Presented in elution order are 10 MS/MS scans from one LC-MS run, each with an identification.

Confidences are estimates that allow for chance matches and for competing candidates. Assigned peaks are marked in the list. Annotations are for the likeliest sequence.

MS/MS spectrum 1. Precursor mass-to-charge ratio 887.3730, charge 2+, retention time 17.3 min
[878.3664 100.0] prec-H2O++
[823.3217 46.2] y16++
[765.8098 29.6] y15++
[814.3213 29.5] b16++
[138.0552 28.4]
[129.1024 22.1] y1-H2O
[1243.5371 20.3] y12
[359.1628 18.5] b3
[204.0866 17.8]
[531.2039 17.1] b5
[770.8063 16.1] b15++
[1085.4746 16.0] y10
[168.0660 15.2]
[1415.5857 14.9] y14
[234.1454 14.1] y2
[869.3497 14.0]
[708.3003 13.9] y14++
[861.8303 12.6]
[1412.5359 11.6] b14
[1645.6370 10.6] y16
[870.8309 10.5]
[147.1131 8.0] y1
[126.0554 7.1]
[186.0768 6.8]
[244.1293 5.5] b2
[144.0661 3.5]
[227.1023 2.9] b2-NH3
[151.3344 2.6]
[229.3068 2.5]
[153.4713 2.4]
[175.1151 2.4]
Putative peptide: KDDGDSAASSPTEEQSK with a sodium ion in place of a proton (+21.982 Da); the site is not settled
Confidence: 90%

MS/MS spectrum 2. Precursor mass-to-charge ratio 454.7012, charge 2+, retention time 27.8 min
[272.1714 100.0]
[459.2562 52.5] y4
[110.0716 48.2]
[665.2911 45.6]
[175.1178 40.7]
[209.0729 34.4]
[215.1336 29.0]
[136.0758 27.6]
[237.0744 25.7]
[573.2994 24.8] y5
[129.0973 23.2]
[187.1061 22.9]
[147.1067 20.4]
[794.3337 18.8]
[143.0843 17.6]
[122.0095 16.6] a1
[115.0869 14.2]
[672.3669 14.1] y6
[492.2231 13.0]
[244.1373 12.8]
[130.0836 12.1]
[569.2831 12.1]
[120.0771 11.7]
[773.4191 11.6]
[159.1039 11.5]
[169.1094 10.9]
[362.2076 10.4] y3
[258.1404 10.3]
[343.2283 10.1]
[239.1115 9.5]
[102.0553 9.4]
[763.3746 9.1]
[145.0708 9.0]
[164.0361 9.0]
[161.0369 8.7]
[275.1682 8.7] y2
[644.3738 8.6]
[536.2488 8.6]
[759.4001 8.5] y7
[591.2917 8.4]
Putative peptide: C[Methylthio]SVNPSQK
Confidence: 99%
Formula: C35H61N11O13S2

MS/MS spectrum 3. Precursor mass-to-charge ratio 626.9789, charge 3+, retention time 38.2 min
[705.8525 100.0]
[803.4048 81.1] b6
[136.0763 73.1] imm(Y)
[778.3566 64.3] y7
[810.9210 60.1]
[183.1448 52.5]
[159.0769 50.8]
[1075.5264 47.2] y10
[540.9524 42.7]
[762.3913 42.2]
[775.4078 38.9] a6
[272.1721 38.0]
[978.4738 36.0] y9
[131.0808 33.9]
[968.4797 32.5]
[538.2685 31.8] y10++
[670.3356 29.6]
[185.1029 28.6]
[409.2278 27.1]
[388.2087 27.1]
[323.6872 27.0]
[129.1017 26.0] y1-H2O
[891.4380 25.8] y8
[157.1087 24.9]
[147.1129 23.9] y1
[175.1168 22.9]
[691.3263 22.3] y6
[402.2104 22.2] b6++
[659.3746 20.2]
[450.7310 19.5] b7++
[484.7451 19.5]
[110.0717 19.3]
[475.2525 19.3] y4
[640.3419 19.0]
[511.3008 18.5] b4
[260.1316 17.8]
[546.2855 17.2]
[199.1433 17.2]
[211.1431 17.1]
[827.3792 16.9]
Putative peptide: RKPEYEPSLSTDEAQK selected as M+1
Confidence: 99%
Formula: C80H128N22O30

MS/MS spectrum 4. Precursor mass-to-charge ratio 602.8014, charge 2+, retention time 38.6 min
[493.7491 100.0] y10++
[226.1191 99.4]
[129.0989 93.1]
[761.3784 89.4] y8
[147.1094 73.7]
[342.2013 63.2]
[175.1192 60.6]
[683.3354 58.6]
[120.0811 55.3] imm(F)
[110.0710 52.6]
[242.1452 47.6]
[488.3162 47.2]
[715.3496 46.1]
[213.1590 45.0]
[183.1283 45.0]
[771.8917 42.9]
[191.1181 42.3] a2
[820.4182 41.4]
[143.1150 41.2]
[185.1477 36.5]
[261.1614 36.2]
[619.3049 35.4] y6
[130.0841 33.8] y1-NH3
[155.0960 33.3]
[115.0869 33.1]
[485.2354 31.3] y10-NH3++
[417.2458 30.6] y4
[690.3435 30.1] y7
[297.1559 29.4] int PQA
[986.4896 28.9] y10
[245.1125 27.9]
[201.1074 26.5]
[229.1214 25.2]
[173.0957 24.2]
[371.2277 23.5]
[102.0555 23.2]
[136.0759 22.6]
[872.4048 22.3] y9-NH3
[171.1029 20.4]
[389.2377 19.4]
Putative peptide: AFPQAASN[Deamidated]GVNK
Confidence: 85%
Formula: C52H81N15O18

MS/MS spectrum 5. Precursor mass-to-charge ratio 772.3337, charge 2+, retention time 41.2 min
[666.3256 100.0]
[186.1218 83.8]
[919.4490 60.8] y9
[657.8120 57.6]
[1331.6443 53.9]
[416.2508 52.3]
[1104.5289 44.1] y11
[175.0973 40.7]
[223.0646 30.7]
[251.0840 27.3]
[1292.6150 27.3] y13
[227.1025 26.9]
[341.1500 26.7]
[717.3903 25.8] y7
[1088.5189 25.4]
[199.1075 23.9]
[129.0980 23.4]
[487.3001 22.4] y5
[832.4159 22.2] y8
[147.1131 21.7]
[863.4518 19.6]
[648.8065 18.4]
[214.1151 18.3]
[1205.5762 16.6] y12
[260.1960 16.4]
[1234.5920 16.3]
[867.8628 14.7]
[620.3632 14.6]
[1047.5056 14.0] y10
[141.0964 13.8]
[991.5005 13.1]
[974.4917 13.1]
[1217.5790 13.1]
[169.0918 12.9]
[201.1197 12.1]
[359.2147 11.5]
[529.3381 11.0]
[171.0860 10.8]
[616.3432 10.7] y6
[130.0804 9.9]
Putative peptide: TC[Methylthio]STGQSDTEGAALR selected as M+1
Confidence: 99%
Formula: C58H99N19O26S2

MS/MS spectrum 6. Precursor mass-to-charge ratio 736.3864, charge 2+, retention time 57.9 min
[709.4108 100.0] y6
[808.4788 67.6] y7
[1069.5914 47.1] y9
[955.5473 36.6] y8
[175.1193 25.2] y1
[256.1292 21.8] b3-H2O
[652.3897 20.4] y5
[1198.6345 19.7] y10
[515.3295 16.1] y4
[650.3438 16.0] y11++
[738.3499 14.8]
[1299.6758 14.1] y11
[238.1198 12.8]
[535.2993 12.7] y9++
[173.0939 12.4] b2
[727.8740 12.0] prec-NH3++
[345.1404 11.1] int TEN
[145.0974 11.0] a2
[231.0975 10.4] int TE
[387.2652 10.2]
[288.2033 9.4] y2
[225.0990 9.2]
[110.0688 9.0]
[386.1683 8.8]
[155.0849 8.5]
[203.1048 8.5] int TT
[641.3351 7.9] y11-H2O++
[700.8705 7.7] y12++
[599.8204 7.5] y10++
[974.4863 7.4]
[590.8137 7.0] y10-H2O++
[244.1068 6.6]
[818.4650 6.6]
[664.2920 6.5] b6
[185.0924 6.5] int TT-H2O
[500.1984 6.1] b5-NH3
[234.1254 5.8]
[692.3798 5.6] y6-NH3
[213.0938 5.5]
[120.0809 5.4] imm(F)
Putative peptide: ATTENFVGHQVLR
Confidence: 99%
Formula: C64H102N20O20

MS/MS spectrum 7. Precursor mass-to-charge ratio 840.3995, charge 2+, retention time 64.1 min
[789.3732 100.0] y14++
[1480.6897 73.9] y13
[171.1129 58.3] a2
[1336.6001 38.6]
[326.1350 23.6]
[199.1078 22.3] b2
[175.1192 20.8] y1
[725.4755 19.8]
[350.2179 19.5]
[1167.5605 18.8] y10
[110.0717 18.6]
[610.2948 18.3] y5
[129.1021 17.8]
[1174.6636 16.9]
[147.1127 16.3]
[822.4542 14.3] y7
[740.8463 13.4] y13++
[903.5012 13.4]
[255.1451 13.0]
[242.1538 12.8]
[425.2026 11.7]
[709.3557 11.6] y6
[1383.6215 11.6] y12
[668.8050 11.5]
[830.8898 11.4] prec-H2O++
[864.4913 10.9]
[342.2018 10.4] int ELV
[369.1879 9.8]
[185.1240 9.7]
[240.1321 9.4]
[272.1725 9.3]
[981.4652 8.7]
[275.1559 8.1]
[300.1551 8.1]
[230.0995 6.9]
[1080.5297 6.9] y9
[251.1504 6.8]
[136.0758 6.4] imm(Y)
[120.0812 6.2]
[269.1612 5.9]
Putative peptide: TPPTDSEELVGTNYR selected as M+1
Confidence: 99%
Formula: C71H111N19O28

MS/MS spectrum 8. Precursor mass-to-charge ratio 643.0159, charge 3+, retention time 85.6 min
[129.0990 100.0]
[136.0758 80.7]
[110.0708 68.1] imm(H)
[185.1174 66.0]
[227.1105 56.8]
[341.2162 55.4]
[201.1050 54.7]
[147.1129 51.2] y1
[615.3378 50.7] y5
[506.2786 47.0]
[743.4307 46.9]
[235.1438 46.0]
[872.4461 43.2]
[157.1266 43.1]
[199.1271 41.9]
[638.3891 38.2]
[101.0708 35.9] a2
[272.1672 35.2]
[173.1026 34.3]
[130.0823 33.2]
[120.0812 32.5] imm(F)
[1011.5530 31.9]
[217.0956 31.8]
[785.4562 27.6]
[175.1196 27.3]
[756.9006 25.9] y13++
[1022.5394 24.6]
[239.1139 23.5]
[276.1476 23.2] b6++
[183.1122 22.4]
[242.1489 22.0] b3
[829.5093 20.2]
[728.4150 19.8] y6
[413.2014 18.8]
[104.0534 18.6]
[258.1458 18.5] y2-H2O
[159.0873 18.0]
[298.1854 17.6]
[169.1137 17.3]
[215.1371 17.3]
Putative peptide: AGIATHFVESGKLPELEK selected as M+1
Confidence: 90%
Formula: C87H140N22O27

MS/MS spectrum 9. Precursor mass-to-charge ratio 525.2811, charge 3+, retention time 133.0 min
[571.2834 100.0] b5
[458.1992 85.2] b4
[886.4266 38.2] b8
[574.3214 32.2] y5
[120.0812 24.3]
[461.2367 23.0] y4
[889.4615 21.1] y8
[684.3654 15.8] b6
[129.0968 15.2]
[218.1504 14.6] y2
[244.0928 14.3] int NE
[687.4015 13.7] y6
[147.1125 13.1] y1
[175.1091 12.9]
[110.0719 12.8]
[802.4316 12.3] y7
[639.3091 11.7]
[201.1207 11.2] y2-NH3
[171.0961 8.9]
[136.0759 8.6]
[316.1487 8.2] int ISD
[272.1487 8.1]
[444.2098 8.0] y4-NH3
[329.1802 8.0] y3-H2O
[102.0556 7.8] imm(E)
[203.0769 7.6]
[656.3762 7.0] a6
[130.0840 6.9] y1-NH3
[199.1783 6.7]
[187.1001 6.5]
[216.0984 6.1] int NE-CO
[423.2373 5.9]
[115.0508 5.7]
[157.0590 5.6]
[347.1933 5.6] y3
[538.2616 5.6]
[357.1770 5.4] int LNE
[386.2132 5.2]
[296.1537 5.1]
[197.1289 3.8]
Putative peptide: ARDDLISDLLNEAK selected as M+1
Confidence: 99%
Formula: C66H113N19O25

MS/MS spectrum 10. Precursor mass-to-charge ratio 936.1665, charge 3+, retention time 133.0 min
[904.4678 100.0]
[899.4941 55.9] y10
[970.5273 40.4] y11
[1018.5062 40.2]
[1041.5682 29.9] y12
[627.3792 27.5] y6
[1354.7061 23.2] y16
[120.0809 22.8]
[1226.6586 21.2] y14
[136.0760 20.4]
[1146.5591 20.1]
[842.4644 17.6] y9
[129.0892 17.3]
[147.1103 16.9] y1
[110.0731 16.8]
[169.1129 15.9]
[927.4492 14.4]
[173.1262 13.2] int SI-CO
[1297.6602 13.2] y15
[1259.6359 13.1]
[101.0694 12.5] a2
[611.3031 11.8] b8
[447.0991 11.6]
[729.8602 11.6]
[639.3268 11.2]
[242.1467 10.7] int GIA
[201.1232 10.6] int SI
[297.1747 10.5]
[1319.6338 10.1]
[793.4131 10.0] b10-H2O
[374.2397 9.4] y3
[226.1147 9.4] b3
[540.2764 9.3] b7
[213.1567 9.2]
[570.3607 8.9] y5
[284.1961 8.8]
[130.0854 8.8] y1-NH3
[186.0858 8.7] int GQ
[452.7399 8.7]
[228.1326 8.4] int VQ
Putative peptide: GAPASGVASIVSGIAGGVGAGQAAGGSAGPVQVK selected as M+1
Confidence: 90%
Formula: C119H201N37O41

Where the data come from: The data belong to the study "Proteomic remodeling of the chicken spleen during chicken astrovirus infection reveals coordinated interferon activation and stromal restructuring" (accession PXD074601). Source species: Gallus gallus. The study asks how chicken astrovirus infection, linked to white chick syndrome, changes the spleen proteome. Twenty-one-day-old specific-pathogen-free White Leghorn chickens were orally infected with the virus or given PBS, and spleens taken 4 days later were compared by label-free quantitative proteomics and integrated with earlier RNA-seq data. The sample: strain: specific-pathogen-free White Leghorn; material: spleen; time: 4 days post-infection. Protein digestion was performed with trypsin. Mass spectrometer used: Q Exactive.